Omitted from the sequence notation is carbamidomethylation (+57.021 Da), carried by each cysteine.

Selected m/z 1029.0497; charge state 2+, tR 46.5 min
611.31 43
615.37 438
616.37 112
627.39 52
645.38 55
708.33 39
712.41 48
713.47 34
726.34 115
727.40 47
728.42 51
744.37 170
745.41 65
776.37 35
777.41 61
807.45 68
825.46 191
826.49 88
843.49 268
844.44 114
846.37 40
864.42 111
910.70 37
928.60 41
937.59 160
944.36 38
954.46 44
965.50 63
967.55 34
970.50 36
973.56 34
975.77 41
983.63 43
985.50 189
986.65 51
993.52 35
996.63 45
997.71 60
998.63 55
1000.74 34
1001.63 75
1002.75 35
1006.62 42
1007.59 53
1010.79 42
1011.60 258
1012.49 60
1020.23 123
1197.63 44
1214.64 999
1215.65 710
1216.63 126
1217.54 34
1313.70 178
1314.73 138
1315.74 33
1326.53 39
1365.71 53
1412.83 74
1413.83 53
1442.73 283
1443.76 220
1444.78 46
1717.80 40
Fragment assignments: 615.37 is y(6); 616.37 is y(6) iso1; 627.39 is b(6)-H2O; 645.38 is b(6); 726.34 is b(7)-H2O; 728.42 is y(7); 744.37 is b(7); 745.41 is b(7) iso1; 825.46 is b(8)-H2O; 826.49 is b(8)-H2O iso1; 843.49 is b(8); 844.44 is b(8) iso1; 970.50 is y(9); 1020.23 is parent-H2O++; 1197.63 is y(11)-NH3; 1214.64 is y(11); 1215.65 is y(11) iso1; 1313.70 is y(12); 1314.73 is y(12) iso1; 1412.83 is y(13); 1413.83 is y(13) iso1; 1442.73 is b(13); 1443.76 is b(13) iso1
Top hit: DTVTEVVVPFNQIPGNSLK, fairly high, 90%
PTMs: none; Chemical formula: C92H149N23O30; Calculated mass: 2056.0841 Da; Precursor error: +0.4 ppm; Intensity explained: 65%; Neutral mass: 2056.085 Da

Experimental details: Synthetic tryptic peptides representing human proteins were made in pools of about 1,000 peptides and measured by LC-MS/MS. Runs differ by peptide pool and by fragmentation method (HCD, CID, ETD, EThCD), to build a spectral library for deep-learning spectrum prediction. These are CID spectra acquired on Orbitrap Fusion ETD. Low-resolution MS/MS; allow 0.5 m/z on fragment masses. No biological sample was used; the peptides were synthesised.